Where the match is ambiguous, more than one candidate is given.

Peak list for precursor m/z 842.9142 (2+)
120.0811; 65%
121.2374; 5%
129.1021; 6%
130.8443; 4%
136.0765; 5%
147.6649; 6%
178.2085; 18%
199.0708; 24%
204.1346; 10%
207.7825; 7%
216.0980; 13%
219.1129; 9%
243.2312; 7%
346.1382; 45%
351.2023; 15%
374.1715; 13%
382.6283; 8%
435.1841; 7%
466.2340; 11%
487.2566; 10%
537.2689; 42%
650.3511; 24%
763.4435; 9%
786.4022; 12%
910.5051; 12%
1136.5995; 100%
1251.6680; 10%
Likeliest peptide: ESFANPEFLIADFGK (confidence 99%)
Modifications: none | Monoisotopic mass: 1683.8144 Da | Precursor error: -0.4 ppm | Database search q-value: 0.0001
Assignments:
ion	m/z
immonium F	120.0811
y1-H2O+	129.1021
b2-H2O+	199.0708
y2+	204.1346
int(FA)	219.1129
b3-H2O+	346.1382
y3+	351.2023
int(PEF)	374.1715
b4+	435.1841
y4+	466.2340
int(PEFL)	487.2566
y5+	537.2689
y6+	650.3511
y7+	763.4435
y8+	910.5051
y10+	1136.5995

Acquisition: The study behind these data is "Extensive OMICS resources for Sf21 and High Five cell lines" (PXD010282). Species listed for the study: Spodoptera frugiperda and Trichoplusia ni. The digestion used trypsin. Multiply charged fragments may be listed at their singly charged m/z, since the data were charge-deconvoluted.